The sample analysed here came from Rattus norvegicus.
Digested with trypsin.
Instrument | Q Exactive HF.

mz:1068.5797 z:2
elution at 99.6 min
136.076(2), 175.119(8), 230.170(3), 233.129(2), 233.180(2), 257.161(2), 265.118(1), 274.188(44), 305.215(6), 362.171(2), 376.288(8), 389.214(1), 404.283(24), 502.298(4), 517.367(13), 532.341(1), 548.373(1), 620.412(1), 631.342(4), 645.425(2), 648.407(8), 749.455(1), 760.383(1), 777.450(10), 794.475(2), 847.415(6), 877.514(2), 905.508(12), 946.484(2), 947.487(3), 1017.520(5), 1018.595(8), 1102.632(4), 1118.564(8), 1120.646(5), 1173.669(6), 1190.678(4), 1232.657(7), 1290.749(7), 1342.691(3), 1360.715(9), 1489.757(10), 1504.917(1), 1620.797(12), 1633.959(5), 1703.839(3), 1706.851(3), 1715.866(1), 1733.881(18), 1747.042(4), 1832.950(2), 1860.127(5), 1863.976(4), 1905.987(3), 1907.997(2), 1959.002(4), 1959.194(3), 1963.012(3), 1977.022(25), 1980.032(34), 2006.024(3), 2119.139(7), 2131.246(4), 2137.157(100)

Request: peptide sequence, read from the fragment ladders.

A neutral mass of 2135.145 Da follows from the precursor at m/z 1068.5797 with charge 2+.

y series read C-terminus first; origin at water plus a proton (19.018):
y1 175.119: +156.101 = R
y2 274.188: +99.069 = V
y3 389.214: +115.026 = D
y4 502.298: +113.084 = L/I
y5 631.342: +129.044 = E
y6 760.383: +129.041 = E
y7 847.415: +87.032 = S
y8 946.484: +99.069 = V
y9 1017.520: +71.036 = A
y10 1118.564: +101.044 = T
The last y ion falls 1017.59 short of MH+, which corresponds to unidentified residues

Beginning at a proton (1.007), read the b ions from the N-terminus:
b1 404.283: +403.276 = V with the terminal +304.21
b2 517.367: +113.084 = L/I
b3 648.407: +131.040 = M
b4 777.450: +129.043 = E
b5 905.508: +128.058 = Q
b6 1018.595: +113.087 = L/I
b8 1190.678: +172.083 = a gap consistent with A + T

It matches [+304.2071]-VLMEQLTAVSEELDVR, which is 2135.147 Da by calculation. These steps cannot tell L from I.

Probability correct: 0.99
Ion assignments:
ion	m/z
y2	274.188
b1	404.283
b2	517.367
b5	905.508
b4	777.450
a1	376.288
y10	1118.564
b3	648.407
b6	1018.595
y1	175.119
cleaved tag	305.215
y7	847.415
y9	1017.520
y5	631.342
b8	1190.678
y4	502.298
y12-NH3	1342.691
y2-NH3	257.161
a5	877.514
y8	946.484
y3	389.214
a4	749.455
y6	760.383
a3	620.412
y15-NH3	1715.866